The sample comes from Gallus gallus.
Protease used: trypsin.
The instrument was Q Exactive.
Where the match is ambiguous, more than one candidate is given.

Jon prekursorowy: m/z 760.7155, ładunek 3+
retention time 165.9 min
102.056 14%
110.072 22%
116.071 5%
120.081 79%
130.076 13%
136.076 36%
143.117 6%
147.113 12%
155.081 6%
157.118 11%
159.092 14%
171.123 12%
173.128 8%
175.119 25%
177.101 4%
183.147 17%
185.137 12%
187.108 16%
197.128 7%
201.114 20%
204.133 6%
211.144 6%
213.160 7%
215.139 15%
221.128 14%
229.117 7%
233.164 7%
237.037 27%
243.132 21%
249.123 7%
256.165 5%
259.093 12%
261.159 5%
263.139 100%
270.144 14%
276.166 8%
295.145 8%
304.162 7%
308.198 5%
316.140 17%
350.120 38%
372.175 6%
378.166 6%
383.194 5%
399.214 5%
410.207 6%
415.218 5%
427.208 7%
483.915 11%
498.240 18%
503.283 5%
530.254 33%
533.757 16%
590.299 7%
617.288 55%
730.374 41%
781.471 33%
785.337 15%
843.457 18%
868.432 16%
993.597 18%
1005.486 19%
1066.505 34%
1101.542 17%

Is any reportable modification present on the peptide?
Modifications to report: none.

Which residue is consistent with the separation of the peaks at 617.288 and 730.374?
The separation is 113.086, consistent with leucine or isoleucine (L/I) at residue mass 113.084.

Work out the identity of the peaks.
175.119 [y1 +R], 304.162 [y2 +E], 530.254 [y4 +PE], 617.288 [y5 +S], 730.374 [y6 +L], 843.457 [y7 +L], 1101.542 [y9 +EE], 427.208 [b4], 785.337 [b7 +WGD], 498.240 [b9^2 +PL], 1066.505 [b10 +A], 533.757 [b10^2], 590.299 [b11^2 +L], 399.214 [a4], 372.175 [internal LEE], 383.194 [internal GDPL], 102.056 [immonium E], 110.072 [immonium H], 120.081 [immonium F], 159.092 [immonium W]

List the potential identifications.
AAFHWGDPLALEELLSPEER (secure, 99%)